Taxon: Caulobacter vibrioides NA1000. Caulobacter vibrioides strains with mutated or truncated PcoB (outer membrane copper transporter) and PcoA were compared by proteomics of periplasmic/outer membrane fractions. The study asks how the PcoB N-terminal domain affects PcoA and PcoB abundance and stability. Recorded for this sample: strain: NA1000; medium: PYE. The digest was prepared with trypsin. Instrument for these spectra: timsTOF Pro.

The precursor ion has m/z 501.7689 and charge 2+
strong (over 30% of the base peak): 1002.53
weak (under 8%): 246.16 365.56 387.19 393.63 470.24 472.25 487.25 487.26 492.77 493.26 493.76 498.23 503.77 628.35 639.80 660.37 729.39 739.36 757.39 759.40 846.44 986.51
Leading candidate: RGETALEAR
Certainty: 90%
Modified residues: none; Formula: C40H71N15O15; Calculated mass: 1001.5254 Da; Error: -2.2 ppm; Share of listed intensity explained: 81%; Bond coverage: 4 of 8; Protein: ABC transporter ATP-binding protein (CCNA_02173, A0A0H3C9Q6); Protein positions: 9-17; Organism: Caulobacter vibrioides; Measured neutral mass: 1001.523 Da
What each peak is: 246.16 -> y2 +AR, 660.37 -> y6, 846.44 -> y8 +GE, 628.35 -> b6, 757.39 -> b7 +E, 498.23 -> b5-NH3, 729.39 -> a7, 492.77 -> precursor-H2O^2, 493.26 -> precursor-NH3^2, 1002.53 -> precursor